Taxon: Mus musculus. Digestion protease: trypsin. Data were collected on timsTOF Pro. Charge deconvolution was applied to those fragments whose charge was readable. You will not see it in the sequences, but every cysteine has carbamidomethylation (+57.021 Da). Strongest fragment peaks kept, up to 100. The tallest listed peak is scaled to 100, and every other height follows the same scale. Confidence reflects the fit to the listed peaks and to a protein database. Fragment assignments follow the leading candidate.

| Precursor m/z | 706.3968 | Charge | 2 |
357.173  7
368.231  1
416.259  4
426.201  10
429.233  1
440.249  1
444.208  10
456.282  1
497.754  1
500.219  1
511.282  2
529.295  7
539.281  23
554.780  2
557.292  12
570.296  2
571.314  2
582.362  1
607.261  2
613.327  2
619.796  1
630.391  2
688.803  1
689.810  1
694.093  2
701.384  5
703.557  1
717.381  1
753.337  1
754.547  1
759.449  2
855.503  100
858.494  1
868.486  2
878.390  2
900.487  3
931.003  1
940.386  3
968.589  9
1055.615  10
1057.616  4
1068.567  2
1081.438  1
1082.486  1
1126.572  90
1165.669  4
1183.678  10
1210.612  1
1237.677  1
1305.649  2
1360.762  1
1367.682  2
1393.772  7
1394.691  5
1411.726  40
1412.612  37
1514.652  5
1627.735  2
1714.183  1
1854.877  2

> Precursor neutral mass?
It comes to 1410.779 Da, via (m/z − 1.00728) × 2.

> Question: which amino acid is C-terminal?
It is arginine (R).

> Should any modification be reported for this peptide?
Yes, it is modified: hydroxyisobutyrylation on K8.

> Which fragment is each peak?
416.259 (y4), 630.391 (y5), 855.503 (y7), 968.589 (y8), 1055.615 (y9), 1183.678 (y10), 357.173 (b3), 444.208 (b4), 557.292 (b5), 1237.677 (b11), 1165.669 (y10-H2O), 426.201 (b4-H2O), 539.281 (b5-H2O), 529.295 (a5), 440.249 (internal PQK[hydroxyisobutyryl]), 456.282 (internal K[hydroxyisobutyryl]AAV)

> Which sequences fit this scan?
DIQSLPQK[hydroxyisobutyryl]AAVR
How sure: 90%

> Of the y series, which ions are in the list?
y4, y5, y7, y8, y9 and y10.

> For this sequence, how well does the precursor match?
Using the theoretical m/z of 706.3988, one obtains an error of -2.9 ppm.

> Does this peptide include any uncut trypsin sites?
No, none.